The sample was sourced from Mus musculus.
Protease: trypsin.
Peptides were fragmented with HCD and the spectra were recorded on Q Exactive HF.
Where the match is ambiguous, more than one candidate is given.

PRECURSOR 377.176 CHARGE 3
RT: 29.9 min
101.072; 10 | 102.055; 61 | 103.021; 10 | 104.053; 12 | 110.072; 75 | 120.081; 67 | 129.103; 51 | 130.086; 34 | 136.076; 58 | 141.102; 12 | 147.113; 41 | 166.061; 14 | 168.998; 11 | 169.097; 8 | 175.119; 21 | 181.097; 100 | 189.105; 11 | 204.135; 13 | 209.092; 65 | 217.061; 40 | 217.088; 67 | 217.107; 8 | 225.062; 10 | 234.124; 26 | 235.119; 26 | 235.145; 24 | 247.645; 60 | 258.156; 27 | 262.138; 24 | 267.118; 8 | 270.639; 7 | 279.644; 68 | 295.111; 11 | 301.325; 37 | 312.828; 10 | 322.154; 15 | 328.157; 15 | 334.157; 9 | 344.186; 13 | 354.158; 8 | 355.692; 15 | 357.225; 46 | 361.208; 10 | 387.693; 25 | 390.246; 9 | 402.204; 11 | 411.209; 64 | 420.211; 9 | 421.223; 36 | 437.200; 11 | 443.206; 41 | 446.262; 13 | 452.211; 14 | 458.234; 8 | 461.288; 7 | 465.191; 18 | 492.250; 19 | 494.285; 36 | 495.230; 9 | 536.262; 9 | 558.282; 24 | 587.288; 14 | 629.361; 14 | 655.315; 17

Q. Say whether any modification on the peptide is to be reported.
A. Yes. To report: oxidation on M8.

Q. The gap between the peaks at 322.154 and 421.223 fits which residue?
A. The step is 99.069; valine (V) has residue mass 99.068 and matches it.

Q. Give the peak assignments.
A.
m/z 102.06: a_1
m/z 104.05: imm. M
m/z 110.07: imm. H
m/z 175.12: y_1
m/z 209.09: b_2-H2O
m/z 247.65: y_4-CH4SO^2
m/z 258.16: y_2-CH4SO
m/z 279.64: y_4^2
m/z 322.15: y_2
m/z 354.16: internal-CIH
m/z 355.69: y_6-CH4SO^2
m/z 357.23: y_3-CH4SO
m/z 387.69: y_6^2
m/z 420.21: y_7-CH4SO^2
m/z 421.22: y_3
m/z 443.21: y_7-H2O^2
m/z 452.21: y_7^2
m/z 494.29: y_4-CH4SO
m/z 558.28: y_4

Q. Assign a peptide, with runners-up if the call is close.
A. EPECIHVM[Oxidation]R
Confidence: very high, 99%

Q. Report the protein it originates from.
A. Heat shock 70 kDa protein 12A (Hspa12a, Q8K0U4), residues 77 to 85.

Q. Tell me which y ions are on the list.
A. y1, y2, y3, y4, y6 and y7.